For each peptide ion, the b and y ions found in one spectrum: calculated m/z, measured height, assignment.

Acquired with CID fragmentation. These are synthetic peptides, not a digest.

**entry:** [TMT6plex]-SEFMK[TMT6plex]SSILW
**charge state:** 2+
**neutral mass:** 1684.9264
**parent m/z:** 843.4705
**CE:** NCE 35
mz         RA         ion
317.202    2          b1
446.245    7          b2
541.309    10         b5^2
584.825    12         b6^2
593.313    4          b3
605.329    1          y5
628.341    68         b7^2
684.883    76         b8^2
685.373    30         y9^2
724.354    5          b4
741.426    100        b9^2
962.587    4          y6
1081.612   2          b5
1093.628   4          y7
1168.644   1          b6
1240.696   5          y8
1255.676   2          b7
1368.760   3          b8
1369.739   3          y9

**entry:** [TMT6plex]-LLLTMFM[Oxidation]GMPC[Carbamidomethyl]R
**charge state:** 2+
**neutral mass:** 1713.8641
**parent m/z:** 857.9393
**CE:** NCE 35
mz         RA         ion
343.254    80         b1
432.202    8          y3
456.338    100        b2
457.688    4          y7^2
569.422    16         b3
620.264    8          y5
670.470    8          b4
767.300    4          y6
801.511    8          b5
914.368    6          y7
948.579    6          b6
1045.409   8          y8
1095.614   2          b7
1146.456   12         y9
1259.540   8          y10
1283.676   10         b9
1372.624   8          y11

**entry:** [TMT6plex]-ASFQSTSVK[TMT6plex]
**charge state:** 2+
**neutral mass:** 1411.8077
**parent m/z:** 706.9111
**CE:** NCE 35
mz         RA         ion
301.207    32         b1
375.732    2          y5^2
376.276    78         y1
388.239    31         b2
475.344    28         y2
513.295    2          y7^2
535.308    32         b3
556.811    3          y8^2
562.376    45         y3
663.366    100        b4
750.398    93         b5
851.446    23         b6
878.514    37         y6
938.478    34         b7
1025.583   31         y7
1037.547   31         b8
1112.615   55         y8

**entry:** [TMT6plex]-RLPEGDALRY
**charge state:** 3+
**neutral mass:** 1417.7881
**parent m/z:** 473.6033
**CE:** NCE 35
mz         RA         ion
193.639    4          b1^2
363.229    21         b4^2
449.253    100        b6^2
451.266    12         y3
484.772    21         b7^2
499.355    8          b2
522.303    38         y4
541.314    25         b8^2
637.330    4          y5
694.352    25         y6

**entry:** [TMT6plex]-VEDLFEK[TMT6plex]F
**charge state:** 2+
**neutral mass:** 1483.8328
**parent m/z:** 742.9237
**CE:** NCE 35
mz         RA         ion
329.239    14         b1
456.773    2          y5^2
458.281    18         b2
514.287    2          y6^2
523.344    30         y2
573.308    100        b3
578.808    19         y7^2
652.387    17         y3
660.384    100        b7^2
686.392    19         b4
799.455    17         y4
833.461    11         b5
912.539    81         y5
962.503    24         b6
1027.566   19         y6
1156.609   21         y7

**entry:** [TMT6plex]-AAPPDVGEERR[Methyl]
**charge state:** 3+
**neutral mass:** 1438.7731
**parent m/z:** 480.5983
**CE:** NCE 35
mz         RA         ion
173.121    9          y2^2
189.135    5          y1
237.643    8          y3^2
301.207    3          b1
302.164    2          y4^2
330.675    2          y5^2
345.236    4          y2
372.244    14         b2
380.209    100        y6^2
437.723    2          y7^2
469.297    8          b3
474.278    7          y3
534.775    3          y9^2
570.294    3          y10^2
626.330    8          b10^2
660.342    1          y5
681.377    48         b5
759.411    1          y6
780.445    1          b6
966.509    2          b8
1095.552   3          b9

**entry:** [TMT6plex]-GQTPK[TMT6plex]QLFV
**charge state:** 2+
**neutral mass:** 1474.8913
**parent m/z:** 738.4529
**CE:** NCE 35
mz         RA         ion
287.192    7          b1
415.250    17         b2
485.808    18         b5^2
516.298    23         b3
549.837    86         b6^2
606.379    96         b7^2
613.351    1          b4
679.913    100        b8^2
863.555    3          y5
960.608    46         y6
970.609    4          b5
1061.656   16         y7
1098.667   2          b6
1189.714   4          y8
1211.751   1          b7

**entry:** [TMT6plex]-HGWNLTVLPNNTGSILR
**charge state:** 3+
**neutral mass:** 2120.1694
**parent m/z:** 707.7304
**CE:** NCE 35
mz         RA         ion
288.203    1          y2
362.690    5          b4^2
367.229    1          b1
401.287    1          y3
419.232    7          b5^2
469.756    13         b6^2
486.267    35         y9^2
488.319    2          y4
519.290    46         b7^2
542.809    17         y10^2
545.341    4          y5
575.832    70         b8^2
592.343    3          y11^2
610.330    2          b3
624.359    4          b9^2
642.867    3          y12^2
646.388    4          y6
681.380    3          b10^2
699.409    2          y13^2
724.373    3          b4
738.401    3          b11^2
760.431    4          y7
788.925    2          b12^2
817.436    3          b13^2
837.457    3          b5
860.952    2          b14^2
874.474    4          y8
917.494    4          b15^2
938.505    4          b6
971.527    100        y9
974.036    15         b16^2
1037.573   11         b7
1084.611   21         y10
1150.657   15         b8
1183.679   4          y11
1284.727   2          y12

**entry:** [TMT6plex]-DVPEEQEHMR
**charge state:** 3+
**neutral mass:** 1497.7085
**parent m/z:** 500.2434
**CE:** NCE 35
mz         RA         ion
175.119    14         y1
286.634    12         y4^2
306.159    25         y2
345.197    14         b1
350.663    5          y5^2
415.185    18         y6^2
443.218    46         y3
444.266    100        b2
479.706    8          y7^2
528.232    9          y8^2
541.318    4          b3
572.261    45         y4
577.767    12         y9^2
597.285    25         b8^2
662.806    9          b9^2
670.361    75         b4
700.320    32         y5
799.404    25         b5
829.362    14         y6
927.462    4          b6
958.405    3          y7
1056.505   9          b7

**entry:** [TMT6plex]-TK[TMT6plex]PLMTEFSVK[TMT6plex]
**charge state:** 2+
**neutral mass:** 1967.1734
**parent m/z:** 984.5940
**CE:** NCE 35
mz         RA         ion
331.218    4          b1
376.276    41         y1
475.344    11         y2
515.330    2          b5^2
535.791    1          y7^2
562.376    21         y3
565.854    3          b6^2
630.375    11         b7^2
640.860    1          y9^2
688.476    65         b2
703.910    9          b8^2
709.445    38         y4
747.426    12         b9^2
785.529    4          b3
796.960    5          b10^2
819.489    26         y10^2
838.487    14         y5
898.613    22         b4
939.535    30         y6
1029.653   16         b5
1070.575   15         y7
1130.701   9          b6
1183.659   4          y8
1259.743   34         b7
1280.712   100        y9
1406.812   18         b8
1493.844   16         b9
1592.912   19         b10
1637.970   9          y10